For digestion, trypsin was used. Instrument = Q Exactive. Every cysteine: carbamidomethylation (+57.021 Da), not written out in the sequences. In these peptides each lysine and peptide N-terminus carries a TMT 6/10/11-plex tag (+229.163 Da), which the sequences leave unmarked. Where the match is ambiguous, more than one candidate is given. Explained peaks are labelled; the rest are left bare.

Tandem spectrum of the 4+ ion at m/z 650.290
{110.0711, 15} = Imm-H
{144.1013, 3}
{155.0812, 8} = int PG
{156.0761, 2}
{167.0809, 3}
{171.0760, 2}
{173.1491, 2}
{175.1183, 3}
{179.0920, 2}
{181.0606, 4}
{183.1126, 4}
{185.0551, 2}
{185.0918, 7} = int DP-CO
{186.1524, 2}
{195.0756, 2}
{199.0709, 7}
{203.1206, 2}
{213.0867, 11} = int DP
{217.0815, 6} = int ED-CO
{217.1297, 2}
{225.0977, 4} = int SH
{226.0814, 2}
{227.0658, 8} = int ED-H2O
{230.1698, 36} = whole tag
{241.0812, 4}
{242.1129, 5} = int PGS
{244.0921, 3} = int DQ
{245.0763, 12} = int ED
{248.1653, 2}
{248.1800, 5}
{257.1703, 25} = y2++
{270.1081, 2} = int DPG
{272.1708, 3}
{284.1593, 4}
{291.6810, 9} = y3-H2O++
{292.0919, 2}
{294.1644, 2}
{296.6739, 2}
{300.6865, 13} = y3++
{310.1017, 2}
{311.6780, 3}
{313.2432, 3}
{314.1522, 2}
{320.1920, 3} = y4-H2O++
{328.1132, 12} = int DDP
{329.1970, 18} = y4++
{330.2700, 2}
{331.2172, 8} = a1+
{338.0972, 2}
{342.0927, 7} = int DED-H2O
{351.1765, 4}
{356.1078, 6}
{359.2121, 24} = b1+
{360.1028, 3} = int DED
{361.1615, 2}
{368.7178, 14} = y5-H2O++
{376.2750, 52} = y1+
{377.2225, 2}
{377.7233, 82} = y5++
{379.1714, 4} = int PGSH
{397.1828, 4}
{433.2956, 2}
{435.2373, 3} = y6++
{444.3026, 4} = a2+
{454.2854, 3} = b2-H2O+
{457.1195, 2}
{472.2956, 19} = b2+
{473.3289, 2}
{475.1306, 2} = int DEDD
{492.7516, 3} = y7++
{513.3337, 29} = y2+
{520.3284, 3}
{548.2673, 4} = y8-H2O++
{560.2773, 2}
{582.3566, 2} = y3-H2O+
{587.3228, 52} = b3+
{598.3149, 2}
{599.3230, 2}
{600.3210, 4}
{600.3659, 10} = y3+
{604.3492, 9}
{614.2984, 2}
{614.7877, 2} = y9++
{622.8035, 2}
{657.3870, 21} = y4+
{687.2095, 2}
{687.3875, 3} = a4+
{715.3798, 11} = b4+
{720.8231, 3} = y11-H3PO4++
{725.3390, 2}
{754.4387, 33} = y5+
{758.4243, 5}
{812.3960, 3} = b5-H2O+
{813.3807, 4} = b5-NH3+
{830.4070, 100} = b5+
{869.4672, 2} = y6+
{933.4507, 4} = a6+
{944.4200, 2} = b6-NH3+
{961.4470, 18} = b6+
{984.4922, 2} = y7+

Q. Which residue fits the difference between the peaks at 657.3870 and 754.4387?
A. The interval measures 97.0517 and matches proline (P), residue mass 97.0528.

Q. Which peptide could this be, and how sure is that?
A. {"ELDQDMVT[+79.9663]EDEDDPGSHK": "almost certain, 99%"}

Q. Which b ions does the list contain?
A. b1, b2, b3, b4, b5 and b6.

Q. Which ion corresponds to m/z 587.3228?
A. Peak at m/z 587.3228, assigned b3+: the first 3 residues (ELD), charge 1+.

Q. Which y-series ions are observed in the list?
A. y1, y2, y3, y4, y5, y6, y7 and y9.